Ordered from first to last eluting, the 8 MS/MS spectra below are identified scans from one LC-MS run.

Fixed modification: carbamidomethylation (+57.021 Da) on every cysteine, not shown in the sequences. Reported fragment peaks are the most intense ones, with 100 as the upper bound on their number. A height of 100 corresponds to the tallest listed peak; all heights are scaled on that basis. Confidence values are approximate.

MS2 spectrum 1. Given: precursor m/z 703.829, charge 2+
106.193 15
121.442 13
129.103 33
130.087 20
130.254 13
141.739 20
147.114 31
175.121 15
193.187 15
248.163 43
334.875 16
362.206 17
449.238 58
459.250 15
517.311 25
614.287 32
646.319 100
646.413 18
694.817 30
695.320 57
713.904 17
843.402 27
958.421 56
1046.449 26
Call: DLRNDQTDSNTK
ID confidence: secure
Close rivals: nothing close
Modified residues: none
Molecular formula: C54H91N19O25
Matched intensity: 66%
Precursor neutral mass: 1405.643 Da
Stretches of unproven order: L2-D5, Q6-T7
Marked peaks: 646.319 [y11(2+)] | 449.238 [y4] | 695.320 [precursor-NH3(2+)] | 958.421 [b8] | 248.163 [y2] | 129.103 [y1-H2O] | 614.287 [b5] | 147.114 [y1] | 843.402 [b7] | 130.087 [y1-NH3] | 362.206 [y3]

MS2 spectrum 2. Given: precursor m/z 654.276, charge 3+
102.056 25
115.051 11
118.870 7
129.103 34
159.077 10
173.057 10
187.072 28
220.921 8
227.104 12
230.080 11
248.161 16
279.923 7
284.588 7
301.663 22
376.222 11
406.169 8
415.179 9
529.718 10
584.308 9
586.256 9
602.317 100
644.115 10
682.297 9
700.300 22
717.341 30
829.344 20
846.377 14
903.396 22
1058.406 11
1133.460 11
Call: GGKDGGGGGGEGGDGEDPEQTK
ID confidence: probable
Close rivals: nothing close
Modified residues: none
Molecular formula: C75H117N25O37
Matched intensity: 88%
Precursor neutral mass: 1959.806 Da
Stretches of unproven order: K3-G8, G12-D14, P18-E19, T21-K22
Marked peaks: 602.317 [y5] | 129.103 [y1-H2O] | 717.341 [y6] | 187.072 [int. GE] | 102.056 [immonium E] | 903.396 [y8] | 700.300 [b10] | 301.663 [y5(2+)] | 829.344 [b11] | 248.161 [y2] | 846.377 [y7] | 227.104 [int. PE] | 115.051 [b2] | 1058.406 [b14] | 376.222 [y3] | 529.718 [b14(2+)] | 173.057 [int. DG] | 159.077 [int. GE-CO] | 586.256 [b8] | 415.179 [b11(2+)] | 682.297 [b10-H2O] | 584.308 [y5-H2O] | 406.169 [b11-H2O(2+)]

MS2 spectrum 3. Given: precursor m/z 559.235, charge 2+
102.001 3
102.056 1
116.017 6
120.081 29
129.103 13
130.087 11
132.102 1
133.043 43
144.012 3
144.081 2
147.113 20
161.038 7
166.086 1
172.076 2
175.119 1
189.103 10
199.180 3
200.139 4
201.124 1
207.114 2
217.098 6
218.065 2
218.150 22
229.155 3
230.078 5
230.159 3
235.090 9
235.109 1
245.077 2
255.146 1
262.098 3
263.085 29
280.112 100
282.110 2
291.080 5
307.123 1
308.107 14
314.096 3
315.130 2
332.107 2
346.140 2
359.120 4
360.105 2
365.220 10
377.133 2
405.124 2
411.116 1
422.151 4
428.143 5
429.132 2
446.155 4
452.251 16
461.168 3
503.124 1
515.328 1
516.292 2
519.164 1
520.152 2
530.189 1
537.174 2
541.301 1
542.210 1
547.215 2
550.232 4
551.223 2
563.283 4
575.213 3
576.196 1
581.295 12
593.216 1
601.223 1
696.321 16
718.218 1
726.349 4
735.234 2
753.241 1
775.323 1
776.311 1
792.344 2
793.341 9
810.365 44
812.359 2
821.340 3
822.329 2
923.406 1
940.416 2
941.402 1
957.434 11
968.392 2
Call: CFNDESFAK
ID confidence: secure
Close rivals: nothing close
Modified residues: only the fixed ones
Molecular formula: C48H68N12O17S
Matched intensity: 72%
Precursor neutral mass: 1116.455 Da
Stretches of unproven order: none
Marked peaks: 280.112 [a2] | 810.365 [y7] | 133.043 [a1] | 120.081 [immonium F] | 218.150 [y2] | 147.113 [y1] | 452.251 [y4] | 696.321 [y6] | 308.107 [b2] | 129.103 [y1-H2O] | 581.295 [y5] | 957.434 [y8] | 130.087 [y1-NH3] | 365.220 [y3] | 793.341 [y7-NH3] | 217.098 [int. SF-H2O] | 230.078 [int. ND] | 359.120 [int. NDE] | 550.232 [precursor-H2O(2+)] | 422.151 [b3] | 563.283 [y5-H2O] | 200.139 [y2-H2O] | 446.155 [int. NDES] | 332.107 [int. DES] | 520.152 [b4-NH3] | 405.124 [b3-NH3] | 537.174 [b4] | 245.077 [int. DE] | 207.114 [int. SF-CO] | 519.164 [b4-H2O] | 235.109 [int. SF] | 201.124 [y2-NH3] | 102.056 [immonium E]

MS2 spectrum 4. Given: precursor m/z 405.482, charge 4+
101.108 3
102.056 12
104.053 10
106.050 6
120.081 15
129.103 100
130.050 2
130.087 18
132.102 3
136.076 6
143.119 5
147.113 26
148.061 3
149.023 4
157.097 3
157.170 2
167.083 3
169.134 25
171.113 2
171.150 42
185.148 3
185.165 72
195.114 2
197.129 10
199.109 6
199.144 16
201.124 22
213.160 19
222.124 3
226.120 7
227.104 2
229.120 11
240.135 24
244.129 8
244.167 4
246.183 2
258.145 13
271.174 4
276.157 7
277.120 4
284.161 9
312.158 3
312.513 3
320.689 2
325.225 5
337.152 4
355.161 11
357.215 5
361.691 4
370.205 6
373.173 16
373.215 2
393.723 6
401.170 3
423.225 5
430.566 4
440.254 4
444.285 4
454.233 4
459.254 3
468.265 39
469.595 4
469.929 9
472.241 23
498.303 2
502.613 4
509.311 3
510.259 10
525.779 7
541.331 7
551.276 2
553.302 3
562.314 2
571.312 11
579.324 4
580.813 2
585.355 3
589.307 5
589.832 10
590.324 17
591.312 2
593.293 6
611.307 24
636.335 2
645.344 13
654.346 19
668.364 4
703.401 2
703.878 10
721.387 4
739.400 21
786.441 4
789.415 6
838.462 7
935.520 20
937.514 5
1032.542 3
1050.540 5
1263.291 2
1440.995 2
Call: IVVEKDPVKTSFEK
ID confidence: secure
Close rivals: nothing close
Modified residues: none
Molecular formula: C74H123N17O23
Matched intensity: 75%
Precursor neutral mass: 1617.899 Da
Stretches of unproven order: none
Marked peaks: 129.103 [y1-H2O] | 185.165 [a2] | 171.150 [int. VV-CO] | 468.265 [y8(2+)] | 147.113 [y1] | 169.134 [int. PV-CO] | 611.307 [y5] | 472.241 [int. VEKD] | 201.124 [int. VE-CO] | 739.400 [y6] | 935.520 [y8] | 213.160 [b2] | 654.346 [y11(2+)] | 130.087 [y1-NH3] | 199.144 [int. VV] | 373.173 [int. EKD] | 120.081 [immonium F] | 258.145 [y2-H2O] | 645.344 [y11-H2O(2+)] | 102.056 [immonium E] | 229.120 [int. VE] | 355.161 [int. EKD-H2O] | 703.878 [y12(2+)] | 589.832 [y10(2+)] | 197.129 [int. PV] | 510.259 [y4] | 244.129 [int. KD] | 276.157 [y2] | 838.462 [y7] | 525.779 [y9(2+)] | 593.293 [y5-H2O] | 370.205 [y6(2+)] | 357.215 [int. VEK] | 1050.540 [y9] | 325.225 [int. PVK] | 423.225 [y3] | 469.595 [y12(3+)] | 721.387 [y6-H2O] | 277.120 [int. FE] | 440.254 [int. KDPV] | 361.691 [y6-NH3(2+)] | 502.613 [y13(3+)] | 312.513 [y8(3+)] | 312.158 [int. DPV] | 459.254 [y8-H2O(2+)] | 1032.542 [y9-H2O] | 101.108 [immonium K] | 580.813 [y10-H2O(2+)]

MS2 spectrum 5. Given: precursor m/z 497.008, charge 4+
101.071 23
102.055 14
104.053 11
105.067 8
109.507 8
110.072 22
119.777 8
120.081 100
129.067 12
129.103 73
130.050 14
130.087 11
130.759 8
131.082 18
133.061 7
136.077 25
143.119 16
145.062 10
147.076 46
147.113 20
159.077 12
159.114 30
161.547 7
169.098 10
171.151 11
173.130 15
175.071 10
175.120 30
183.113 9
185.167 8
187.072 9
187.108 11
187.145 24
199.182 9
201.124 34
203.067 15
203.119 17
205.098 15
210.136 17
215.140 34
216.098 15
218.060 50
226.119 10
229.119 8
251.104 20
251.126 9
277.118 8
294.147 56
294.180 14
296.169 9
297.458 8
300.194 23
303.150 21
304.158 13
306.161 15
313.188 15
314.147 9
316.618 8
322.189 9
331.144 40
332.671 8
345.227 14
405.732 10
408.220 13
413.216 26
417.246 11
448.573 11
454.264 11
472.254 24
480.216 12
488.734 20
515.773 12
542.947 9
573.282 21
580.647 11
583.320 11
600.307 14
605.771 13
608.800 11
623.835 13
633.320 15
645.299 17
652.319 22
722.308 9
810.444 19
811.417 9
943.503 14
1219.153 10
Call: AGANVIGVSADSPESHKAFK
ID confidence: secure
Close rivals: nothing close
Modified residues: none
Molecular formula: C86H137N25O29
Matched intensity: 29%
Precursor neutral mass: 1984.003 Da
Stretches of unproven order: A1-G2, A3-N4, I6-G7, P13-K17
Marked peaks: 120.081 [immonium F] | 129.103 [y1-H2O] | 413.216 [b5] | 472.254 [y8(2+)] | 101.071 [a2] | 110.072 [immonium H] | 652.319 [y12(2+)] | 573.282 [y10(2+)] | 147.113 [y1] | 294.180 [y2] | 943.503 [y8] | 102.055 [immonium E] | 515.773 [y9(2+)] | 129.067 [b2] | 130.087 [y1-NH3] | 583.320 [b7] | 608.800 [y11(2+)] | 183.113 [y3(2+)] | 314.147 [b4]

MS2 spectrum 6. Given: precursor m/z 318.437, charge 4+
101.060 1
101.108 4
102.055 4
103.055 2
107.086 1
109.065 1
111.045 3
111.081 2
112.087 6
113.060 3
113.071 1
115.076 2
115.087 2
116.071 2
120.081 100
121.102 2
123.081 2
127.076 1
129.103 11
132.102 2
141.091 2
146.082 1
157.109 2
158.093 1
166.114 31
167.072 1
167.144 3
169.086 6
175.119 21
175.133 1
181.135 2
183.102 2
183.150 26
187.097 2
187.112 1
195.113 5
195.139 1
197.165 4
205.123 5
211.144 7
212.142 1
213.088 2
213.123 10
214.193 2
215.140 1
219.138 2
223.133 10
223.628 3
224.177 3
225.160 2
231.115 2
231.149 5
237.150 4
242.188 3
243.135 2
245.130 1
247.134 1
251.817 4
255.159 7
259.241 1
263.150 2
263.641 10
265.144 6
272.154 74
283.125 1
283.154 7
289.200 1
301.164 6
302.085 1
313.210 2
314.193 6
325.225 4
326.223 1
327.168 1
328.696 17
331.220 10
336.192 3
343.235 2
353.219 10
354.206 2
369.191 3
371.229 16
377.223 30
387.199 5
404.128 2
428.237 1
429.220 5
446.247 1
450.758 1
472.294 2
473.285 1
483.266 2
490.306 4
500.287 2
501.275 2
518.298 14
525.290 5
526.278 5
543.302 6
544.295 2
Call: KIEFPLPDRR
ID confidence: secure
Close rivals: nothing close
Modified residues: none
Molecular formula: C58H95N17O15
Matched intensity: 73%
Precursor neutral mass: 1269.719 Da
Stretches of unproven order: K1-I2
Marked peaks: 120.081 [immonium F] | 272.154 [y4(2+)] | 166.114 [y2(2+)] | 377.223 [y6(2+)] | 183.150 [int. PL-CO] | 175.119 [y1] | 328.696 [y5(2+)] | 371.229 [b3] | 518.298 [b4] | 263.641 [y4-NH3(2+)] | 353.219 [b3-H2O] | 331.220 [y2] | 211.144 [int. PL] | 314.193 [y2-NH3] | 543.302 [y4] | 112.087 [immonium R-NH3] | 526.278 [y4-NH3] | 525.290 [y4-H2O] | 429.220 [y3-NH3] | 101.108 [a1] | 251.817 [y6(3+)] | 490.306 [a4] | 102.055 [immonium E] | 223.628 [y3(2+)] | 369.191 [int. PDR] | 224.177 [b2-H2O] | 242.188 [b2] | 214.193 [a2] | 243.135 [int. IE] | 157.109 [y1-H2O] | 313.210 [y2-H2O] | 500.287 [b4-H2O] | 263.150 [y4-H2O(2+)] | 501.275 [b4-NH3] | 343.235 [a3] | 354.206 [b3-NH3] | 225.160 [b2-NH3] | 213.088 [int. PD] | 158.093 [y1-NH3] | 446.247 [y3] | 215.140 [int. IE-CO] | 450.758 [y7(2+)] | 245.130 [int. FP] | 428.237 [y3-H2O]

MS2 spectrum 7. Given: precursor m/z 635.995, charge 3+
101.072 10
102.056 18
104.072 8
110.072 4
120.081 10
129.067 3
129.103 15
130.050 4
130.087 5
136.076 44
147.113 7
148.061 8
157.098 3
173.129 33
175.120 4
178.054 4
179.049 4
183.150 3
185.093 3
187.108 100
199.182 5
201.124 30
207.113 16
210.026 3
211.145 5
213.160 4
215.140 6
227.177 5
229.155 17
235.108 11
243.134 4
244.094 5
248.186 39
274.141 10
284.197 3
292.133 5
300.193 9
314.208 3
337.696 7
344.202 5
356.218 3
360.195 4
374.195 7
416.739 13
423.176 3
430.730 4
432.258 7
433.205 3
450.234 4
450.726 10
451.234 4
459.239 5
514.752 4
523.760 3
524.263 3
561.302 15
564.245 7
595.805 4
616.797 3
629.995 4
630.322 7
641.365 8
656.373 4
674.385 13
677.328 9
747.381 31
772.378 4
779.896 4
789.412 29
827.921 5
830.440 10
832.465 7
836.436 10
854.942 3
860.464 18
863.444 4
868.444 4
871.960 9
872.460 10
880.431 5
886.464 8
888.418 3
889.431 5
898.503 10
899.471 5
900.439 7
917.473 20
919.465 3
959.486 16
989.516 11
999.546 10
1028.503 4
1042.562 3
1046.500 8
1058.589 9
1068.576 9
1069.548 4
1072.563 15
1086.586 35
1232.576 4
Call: YAIRENIEQDIEREK
ID confidence: secure
Close rivals: nothing close
Modified residues: none
Molecular formula: C81H132N24O29
Matched intensity: 42%
Precursor neutral mass: 1904.963 Da
Stretches of unproven order: R4-N6, R13-E14
Marked peaks: 136.076 [immonium Y] | 747.381 [b6] | 789.412 [y6] | 917.473 [y7] | 860.464 [b7] | 102.056 [immonium E] | 207.113 [a2] | 561.302 [y4] | 129.103 [y1-H2O] | 674.385 [y5] | 235.108 [b2] | 989.516 [b8] | 101.072 [immonium Q] | 872.460 [y14(2+) M+1] | 836.436 [y13(2+)] | 450.726 [y7-NH3(2+)] | 871.960 [y14(2+)] | 832.465 [a7] | 630.322 [precursor-NH3(3+)] | 337.696 [y5(2+)] | 374.195 [b6(2+)] | 432.258 [y3] | 900.439 [y7-NH3] | 147.113 [y1] | 459.239 [y7(2+)] | 880.431 [b14(2+)] | 827.921 [y13-NH3(2+)] | 130.087 [y1-NH3] | 899.471 [y7-H2O] | 779.896 [y12(2+)] | 863.444 [y14-NH3(2+)] | 450.234 [y7-H2O(2+)] | 514.752 [y8-H2O(2+)] | 629.995 [precursor-H2O(3+)] | 1028.503 [y8-H2O] | 772.378 [y6-NH3] | 430.730 [b7(2+)] | 656.373 [y5-H2O] | 616.797 [b10(2+)] | 524.263 [y8(2+) M+1] | 523.760 [y8(2+)]

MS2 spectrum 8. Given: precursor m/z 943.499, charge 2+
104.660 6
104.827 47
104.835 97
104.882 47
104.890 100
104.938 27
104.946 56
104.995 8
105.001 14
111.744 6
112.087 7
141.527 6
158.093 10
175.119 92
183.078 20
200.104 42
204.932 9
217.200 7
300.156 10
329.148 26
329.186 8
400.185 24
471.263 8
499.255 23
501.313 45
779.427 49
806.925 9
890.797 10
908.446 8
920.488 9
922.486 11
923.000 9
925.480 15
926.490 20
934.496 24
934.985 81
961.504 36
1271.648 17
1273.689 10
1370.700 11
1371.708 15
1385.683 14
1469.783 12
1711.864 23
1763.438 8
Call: AQEAVVNGRPFSENLVR
ID confidence: probable
Close rivals: nothing close
Modified residues: none
Molecular formula: C81H132N26O26
Matched intensity: 53%
Precursor neutral mass: 1884.983 Da
Stretches of unproven order: A1-Q2, V6-R9, P10-E13, N14-V16
Marked peaks: 175.119 [y1] | 934.985 [precursor-NH3(2+)] | 779.427 [y14(2+)] | 501.313 [y4] | 200.104 [b2] | 961.504 [y8] | 329.148 [b3] | 934.496 [precursor-H2O(2+)] | 400.185 [b4] | 499.255 [b5] | 1711.864 [b16] | 183.078 [b2-NH3] | 1271.648 [y11-NH3] | 1371.708 [y12-NH3 M+1] | 925.480 [b9] | 1385.683 [b13] | 1469.783 [y13-NH3] | 1370.700 [y12-NH3] | 300.156 [int. EAV] | 158.093 [y1-NH3] | 908.446 [b9-NH3] | 112.087 [immonium R-NH3]

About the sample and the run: The analysed material came from Marchantia polymorpha. Streptavidin or Myc-Trap pulldown, on-bead trypsin digestion, stage-tip desalting; nanoLC C18 (EASY-nLC) coupled to Q Exactive (Plus), DDA Top10/Top15 HCD. Proteins were subjected to digestion with trypsin. Instrument: Q Exactive (fragmentation by HCD).